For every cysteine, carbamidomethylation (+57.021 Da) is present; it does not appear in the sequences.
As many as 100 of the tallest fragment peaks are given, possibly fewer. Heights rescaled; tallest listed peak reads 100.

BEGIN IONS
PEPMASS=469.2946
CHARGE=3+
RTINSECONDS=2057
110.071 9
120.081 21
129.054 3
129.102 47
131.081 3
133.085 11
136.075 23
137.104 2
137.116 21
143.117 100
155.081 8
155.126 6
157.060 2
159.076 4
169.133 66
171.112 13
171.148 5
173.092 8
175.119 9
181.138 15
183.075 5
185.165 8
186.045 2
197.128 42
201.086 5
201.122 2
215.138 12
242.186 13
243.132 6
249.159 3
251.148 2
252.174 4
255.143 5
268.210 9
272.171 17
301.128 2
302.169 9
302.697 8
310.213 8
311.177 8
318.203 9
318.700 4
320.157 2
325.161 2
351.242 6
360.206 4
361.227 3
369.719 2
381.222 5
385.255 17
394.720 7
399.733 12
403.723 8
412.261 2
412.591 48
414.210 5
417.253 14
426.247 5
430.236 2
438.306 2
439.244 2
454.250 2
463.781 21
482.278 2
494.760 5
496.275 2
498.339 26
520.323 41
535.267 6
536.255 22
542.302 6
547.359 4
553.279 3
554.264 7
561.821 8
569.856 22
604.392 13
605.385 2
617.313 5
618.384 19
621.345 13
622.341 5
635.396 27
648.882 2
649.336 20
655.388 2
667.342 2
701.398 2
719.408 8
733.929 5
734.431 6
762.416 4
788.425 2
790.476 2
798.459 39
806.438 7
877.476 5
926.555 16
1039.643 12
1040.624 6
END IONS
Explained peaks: y1 +R at 175.119, y2 +P at 272.171, y3 +L at 385.255, y4 +L at 498.339, y5 +H at 635.396, y5++ at 318.203, y6 +Y at 798.459, y6++ at 399.733, y7 +K at 926.555, y7++ at 463.781, y8 +L at 1039.643, y8++ at 520.323, y9++ +V at 569.856, y10++ +P at 618.384, y10+++ at 412.591, b2 +GL at 171.112, y2-NH3 at 255.143, a2 at 143.117, int(LPV) at 310.213, int(YHL) at 414.210, int(PVLK) at 438.306, Imm-H at 110.071, Imm-Y at 136.075
Assignment: GLPVLKYHLLPR (0.99)
Elemental formula: C68H112N18O14; Monoisotopic mass: 1404.8605 Da; Share of listed intensity explained: 45%; Backbone bonds with an ion: 10 of 11; From protein: 1-acyl-sn-glycerol-3-phosphate acyltransferase gamma (AGPAT3, Q9NRZ7); Protein positions: 196-207; Taxon: Homo sapiens

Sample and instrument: Sample organism: Homo sapiens. Recorded for this sample: material: primary proximal tubular epithelial cells; method: SILAC spike-in (heavy reference), Q Exactive. For these spectra the fragmentation method was HCD.